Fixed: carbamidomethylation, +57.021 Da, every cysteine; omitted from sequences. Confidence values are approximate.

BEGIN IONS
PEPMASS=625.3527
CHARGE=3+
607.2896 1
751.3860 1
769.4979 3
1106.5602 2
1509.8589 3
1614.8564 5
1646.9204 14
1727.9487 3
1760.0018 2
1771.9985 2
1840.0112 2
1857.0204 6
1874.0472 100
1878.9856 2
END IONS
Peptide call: NLHNQK[+86.0368]FHPLWLIK
Conf.: highly likely, 85%
Mods: hydroxyisobutyrylation on K6 | Mass error: -0.0 ppm | Matched intensity: 91% | Cleavages seen: 8 of 13 | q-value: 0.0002 | Source protein: Phenylalanine--tRNA ligase, mitochondrial (Fars2, Q99M01) | Location: 77-90 | Observed mass: 1873.036 Da
Labelled peaks: b5 (607.2896), b11^2 (751.3860), y6 (769.4979), y11 (1509.8589), b12 (1614.8564), y12 (1646.9204), b13 (1727.9487), y13 (1760.0018), precursor (1874.0472)

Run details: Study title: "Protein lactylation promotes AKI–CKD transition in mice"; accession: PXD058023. Sample species: Mus musculus. Recorded for this sample: material: kidney. The protein sample was treated with trypsin for digestion. Run on timsTOF Pro. Where isotope peaks gave a fragment's charge, it was converted to its singly charged m/z.